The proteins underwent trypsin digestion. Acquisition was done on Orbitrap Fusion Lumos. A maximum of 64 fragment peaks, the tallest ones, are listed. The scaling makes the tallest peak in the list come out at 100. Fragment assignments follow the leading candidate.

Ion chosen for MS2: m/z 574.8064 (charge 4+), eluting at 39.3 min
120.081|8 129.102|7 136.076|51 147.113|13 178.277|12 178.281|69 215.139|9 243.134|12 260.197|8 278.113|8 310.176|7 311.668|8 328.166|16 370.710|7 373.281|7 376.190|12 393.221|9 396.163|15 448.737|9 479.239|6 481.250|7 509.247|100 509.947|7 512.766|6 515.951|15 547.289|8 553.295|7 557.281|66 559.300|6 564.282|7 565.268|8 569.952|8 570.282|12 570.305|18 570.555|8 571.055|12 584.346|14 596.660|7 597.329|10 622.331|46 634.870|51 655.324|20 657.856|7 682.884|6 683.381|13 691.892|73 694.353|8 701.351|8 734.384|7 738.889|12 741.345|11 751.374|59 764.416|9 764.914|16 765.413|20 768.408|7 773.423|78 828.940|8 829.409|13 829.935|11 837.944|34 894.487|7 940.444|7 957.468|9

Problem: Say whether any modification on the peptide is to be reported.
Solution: No modification to report.

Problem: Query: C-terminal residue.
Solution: Lysine (K)

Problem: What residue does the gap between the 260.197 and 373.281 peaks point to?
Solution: The gap equals 113.084 and corresponds to leucine or isoleucine (L/I), which has a residue mass of 113.084.

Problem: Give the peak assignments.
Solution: 147.113 y1, 260.197 y2, 373.281 y3, 584.346 y10++, 634.870 y11++, 691.892 y12++, 773.423 y13++, 515.951 y13+++, 837.944 y14++, 894.487 y15++, 596.660 y15+++, 396.163 b4, 509.247 b5, 622.331 b6, 311.668 b6++, 751.374 b7, 376.190 b7++, 565.268 b10++, 129.102 y1-H2O, 682.884 y12-H2O++, 683.381 y12-NH3++, 764.416 y13-H2O++, 764.914 y13-NH3++, 828.940 y14-H2O++, 481.250 a5, 570.305 precursor-H2O++++, 570.555 precursor-NH3++++, 215.139 int LE-CO, 243.134 int LE, 278.113 int YN, 136.076 imm. Y, 765.413 y13-NH3++ iso1

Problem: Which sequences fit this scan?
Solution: HNSGILEYNTNALQRPDLLK - confident, 99%

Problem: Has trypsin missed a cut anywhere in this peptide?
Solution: No, none.

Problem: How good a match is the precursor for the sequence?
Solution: The error is -0.3 ppm, given a calculated m/z of 574.8066.

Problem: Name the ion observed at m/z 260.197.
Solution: mz=260.197; ion=y2; description=the last 2 residues (LK), charge 1+

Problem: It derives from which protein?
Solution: Probable oxidoreductase YoaE (yoaE, C0SP82), residues 337 to 356.